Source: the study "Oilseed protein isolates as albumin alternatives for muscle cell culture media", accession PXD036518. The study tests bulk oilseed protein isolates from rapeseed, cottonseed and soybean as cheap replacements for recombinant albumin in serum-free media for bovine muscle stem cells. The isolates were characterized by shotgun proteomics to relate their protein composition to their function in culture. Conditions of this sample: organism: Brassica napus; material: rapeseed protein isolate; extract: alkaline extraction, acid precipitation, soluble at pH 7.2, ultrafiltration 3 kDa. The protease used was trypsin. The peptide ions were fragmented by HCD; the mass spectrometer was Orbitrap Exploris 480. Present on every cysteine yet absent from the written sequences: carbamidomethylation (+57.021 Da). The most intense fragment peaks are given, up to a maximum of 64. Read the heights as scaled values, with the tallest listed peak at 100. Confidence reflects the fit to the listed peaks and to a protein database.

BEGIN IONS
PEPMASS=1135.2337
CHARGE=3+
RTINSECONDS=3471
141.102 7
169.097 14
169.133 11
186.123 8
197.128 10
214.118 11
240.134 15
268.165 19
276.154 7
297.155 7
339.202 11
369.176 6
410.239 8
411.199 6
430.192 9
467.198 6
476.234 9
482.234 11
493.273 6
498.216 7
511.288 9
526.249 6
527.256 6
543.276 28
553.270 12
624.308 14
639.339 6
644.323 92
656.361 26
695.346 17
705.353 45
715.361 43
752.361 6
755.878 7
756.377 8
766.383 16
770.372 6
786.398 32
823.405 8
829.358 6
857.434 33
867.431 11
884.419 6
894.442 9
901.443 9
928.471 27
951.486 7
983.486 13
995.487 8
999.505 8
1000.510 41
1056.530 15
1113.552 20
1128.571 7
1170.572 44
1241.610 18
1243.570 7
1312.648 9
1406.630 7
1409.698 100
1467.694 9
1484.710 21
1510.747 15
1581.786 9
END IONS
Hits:
  NVTDLIMNVGAGGGGGAPVAAATPAAGGGAAAAAPAAEEK, very high, 99%
Mods: none; Formula: C143H235N43O51S; Calculated monoisotopic mass: 3402.6838 Da; Precursor mass error: -1.3 ppm; Matched intensity: 85%; Cleavages seen: 23 of 39; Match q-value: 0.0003; Neutral mass: 3402.679 Da
Interpreted peaks: 1409.698 is y17, 644.323 is y6, 705.353 is y17++, 1170.572 is y14, 715.361 is y7, 1000.510 is b9, 857.434 is y9, 786.398 is y8, 543.276 is b5, 928.471 is y10, 656.361 is b6, 1484.710 is b17, 1113.552 is y13, 268.165 is internal-APV, 1241.610 is y15, 1056.530 is y12, 1510.747 is y18, 240.134 is internal-PAA, 169.097 is internal-AP, 983.486 is b9-NH3, 214.118 is b2, 169.133 is internal-PV-CO, 339.202 is internal-APVA, 197.128 is internal-PV, 1312.648 is y16, 1467.694 is b17-NH3, 430.192 is b4, 511.288 is internal-PVAAAT, 901.443 is b8, 476.234 is y4, 999.505 is y11, 186.123 is a2, 756.377 is y18++ isotope, 410.239 is internal-PVAAA, 141.102 is internal-AP-CO, 297.155 is b3-H2O, 1128.571 is b11, 755.878 is y18++, 276.154 is y2, 951.486 is y23-H2O++, 498.216 is internal-PAAEE, 884.419 is b8-NH3, 770.372 is b7-NH3, 411.199 is internal-PAAGGG, 639.339 is b6-NH3, 369.176 is internal-PAAE, 526.249 is b5-NH3